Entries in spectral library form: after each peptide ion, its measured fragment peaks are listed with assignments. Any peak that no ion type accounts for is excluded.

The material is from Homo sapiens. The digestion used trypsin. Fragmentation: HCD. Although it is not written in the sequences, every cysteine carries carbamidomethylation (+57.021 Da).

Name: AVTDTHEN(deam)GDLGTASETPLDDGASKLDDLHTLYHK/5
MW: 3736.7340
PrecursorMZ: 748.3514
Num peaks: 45
110.072 16 imm(H)
129.103 37 y1-H2O
131.082 6 int(GT-CO)
136.076 26 imm(Y)
143.118 65 a2
147.114 15 y1
159.077 7 int(GT)
171.113 41 b2
173.093 8 int(TA)
189.088 8 int(TD-CO)
201.124 7 int(VT)
213.087 22 int(ET-H2O)
217.082 26 int(TD)
231.098 8 int(ET)
284.173 7 y2
318.131 18 int(TDT)
326.173 7 int(PLD)
354.141 6 int(DTH)
399.714 6 y6²⁺
441.198 7 int(PLDD)
456.260 14 y7²⁺
512.210 6 b10-H2O²⁺
560.319 6 y4
648.276 7 b13-NH3²⁺
661.370 12 y5
680.013 59 y18³⁺
680.347 87 y18³⁺ 13C
683.301 22 b14-H2O²⁺
713.694 35 y19³⁺
735.392 6 y12²⁺
785.708 6 y21³⁺
799.420 17 y14²⁺
914.446 21 y16²⁺
914.950 28 y16²⁺ 13C
970.992 7 y17²⁺
1010.506 15 y18-H2O²⁺
1011.004 24 y18-NH3²⁺
1013.415 15 a10
1019.520 100 y18²⁺
1041.410 55 b10
1061.028 7 y19-H2O²⁺
1070.037 29 y19²⁺
1141.553 7 y9
1154.500 21 b11
1211.518 18 b12
How sure: 99%

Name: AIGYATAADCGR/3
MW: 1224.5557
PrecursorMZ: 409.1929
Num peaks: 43
112.087 6 imm(R-NH3)
115.087 10 int(AA-CO)
133.043 7 imm(C(cam))
136.076 44 imm(Y)
143.081 8 int(AA)
143.118 5 int(IG-CO)
145.097 13 int(AT-CO)
155.082 13 int(AT-H2O)
157.134 100 a2
158.092 11 y1-NH3
159.077 9 int(AD-CO)
171.113 3 int(IG)
173.092 17 int(AT)
175.119 33 y1
185.128 23 b2
187.071 9 int(AD)
193.097 59 int(GY-CO)
196.589 4 y3²⁺
207.113 3 int(YA-CO)
221.092 35 int(GY)
226.118 9 int(ATA-H2O)
232.140 18 y2
235.108 4 int(YA)
242.150 11 b3
244.129 5 int(ATA)
254.101 4 y4²⁺
276.065 5 int(DC)
289.621 5 y5²⁺
292.129 17 int(GYA)
377.220 7 a4
392.171 96 y3
402.177 7 y8-H2O²⁺
405.214 5 b4
458.237 6 b5-H2O
490.173 4 y4-NH3
507.198 65 y4
559.286 8 b6-H2O
578.235 58 y5
630.318 6 b7-H2O
649.271 32 y6
750.319 15 y7
803.347 7 y8-H2O
821.358 10 y8
How sure: 99%

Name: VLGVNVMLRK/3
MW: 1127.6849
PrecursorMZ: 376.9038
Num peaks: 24
104.053 14 imm(M)
112.087 3 imm(R-NH3)
129.102 100 y1-H2O
130.086 8 y1-NH3
147.112 3 y1
185.165 67 a2
213.160 13 b2
242.186 3 a3
270.181 4 b3
271.140 30 int(GVN)
303.213 7 y2
370.205 2 int(GVNV)
380.727 16 y6²⁺
401.232 4 int(MLR)
416.298 18 y3
450.258 3 y8-NH3²⁺
458.775 21 y8²⁺
515.317 3 y9²⁺
530.307 5 y4-NH3
547.338 56 y4
646.406 23 y5
743.419 12 y6-NH3
760.450 58 y6
916.536 8 y8
How sure: 99%